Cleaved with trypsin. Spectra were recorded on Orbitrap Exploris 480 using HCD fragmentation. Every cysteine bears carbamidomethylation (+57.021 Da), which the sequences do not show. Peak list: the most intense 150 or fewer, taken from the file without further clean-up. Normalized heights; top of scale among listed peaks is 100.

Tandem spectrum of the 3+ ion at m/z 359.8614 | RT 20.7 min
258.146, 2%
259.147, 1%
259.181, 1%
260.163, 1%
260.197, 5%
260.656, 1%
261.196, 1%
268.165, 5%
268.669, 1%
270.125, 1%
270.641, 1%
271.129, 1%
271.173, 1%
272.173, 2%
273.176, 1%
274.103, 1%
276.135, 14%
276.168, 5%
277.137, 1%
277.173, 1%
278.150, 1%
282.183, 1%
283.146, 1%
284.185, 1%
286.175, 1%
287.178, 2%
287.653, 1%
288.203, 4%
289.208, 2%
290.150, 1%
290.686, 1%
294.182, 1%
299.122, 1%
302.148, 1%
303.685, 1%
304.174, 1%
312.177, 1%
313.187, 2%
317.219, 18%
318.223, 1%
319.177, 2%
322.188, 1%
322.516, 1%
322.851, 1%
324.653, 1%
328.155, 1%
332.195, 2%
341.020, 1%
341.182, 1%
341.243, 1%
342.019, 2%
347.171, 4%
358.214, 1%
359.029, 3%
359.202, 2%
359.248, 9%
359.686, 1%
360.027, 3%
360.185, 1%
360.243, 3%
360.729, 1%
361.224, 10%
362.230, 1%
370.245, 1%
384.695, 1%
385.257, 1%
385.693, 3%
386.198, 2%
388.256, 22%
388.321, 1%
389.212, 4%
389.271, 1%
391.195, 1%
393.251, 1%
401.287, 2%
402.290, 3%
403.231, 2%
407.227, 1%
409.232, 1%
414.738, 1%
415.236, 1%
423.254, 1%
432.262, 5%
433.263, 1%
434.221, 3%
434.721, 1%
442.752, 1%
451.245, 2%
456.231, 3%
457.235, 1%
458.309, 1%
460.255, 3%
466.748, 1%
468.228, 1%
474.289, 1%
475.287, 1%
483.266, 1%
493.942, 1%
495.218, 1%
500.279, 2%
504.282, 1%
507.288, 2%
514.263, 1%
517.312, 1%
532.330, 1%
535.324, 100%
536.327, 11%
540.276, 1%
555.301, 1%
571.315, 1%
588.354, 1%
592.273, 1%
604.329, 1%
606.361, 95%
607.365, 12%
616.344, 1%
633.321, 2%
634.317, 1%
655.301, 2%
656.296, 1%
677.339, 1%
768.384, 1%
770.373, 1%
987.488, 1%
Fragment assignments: 260.197 -> y_2, 535.324 -> y_4, 268.165 -> y_4++, 606.361 -> y_5, 303.685 -> y_5++, 517.312 -> y_4-H2O, 276.135 -> QF internal, 347.171 -> AQF internal, 268.669 -> y_4++ 13C, 277.137 -> QF internal 13C, 536.327 -> y_4 13C, 607.365 -> y_5 13C
Putative IDs: {"RADEAQFLK": "45%"}
Further peaks fit a co-eluting peptide: LAFAGLK (2+, m/z 360.23): 317.219 -> y_3, 332.195 -> b_3, 388.256 -> y_4, 403.231 -> b_4, 460.255 -> b_5